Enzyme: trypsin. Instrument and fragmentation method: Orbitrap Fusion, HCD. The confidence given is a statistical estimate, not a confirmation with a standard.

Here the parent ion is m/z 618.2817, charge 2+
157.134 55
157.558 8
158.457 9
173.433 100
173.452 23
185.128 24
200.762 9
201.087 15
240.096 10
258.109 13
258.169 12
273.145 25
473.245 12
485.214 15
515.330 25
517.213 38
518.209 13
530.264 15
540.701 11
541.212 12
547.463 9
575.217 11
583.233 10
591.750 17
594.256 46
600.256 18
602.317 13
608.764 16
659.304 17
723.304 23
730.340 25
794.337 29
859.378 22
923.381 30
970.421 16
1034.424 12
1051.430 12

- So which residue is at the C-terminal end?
  Lysine (K)

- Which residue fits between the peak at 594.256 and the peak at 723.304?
  The residue mass of glutamate (E) is 129.043, which matches the gap of 129.048.

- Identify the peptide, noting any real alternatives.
  ALQEAEGNM(+15.99)EK (secure)

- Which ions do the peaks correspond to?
    594.256 y5
  723.304 y6
  794.337 y7
  923.381 y8
  1051.430 y9
  185.128 b2
  659.304 y6-CH4SO
  730.340 y7-CH4SO
  859.378 y8-CH4SO
  1034.424 y9-NH3
  517.213 y9-H2O^2+
  157.134 a2
  240.096 int. AEG-H2O
  258.109 int. AEG

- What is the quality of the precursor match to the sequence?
  Calculated m/z: 618.2823; error: -0.9 ppm.

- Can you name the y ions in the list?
  y5, y6, y7, y8 and y9.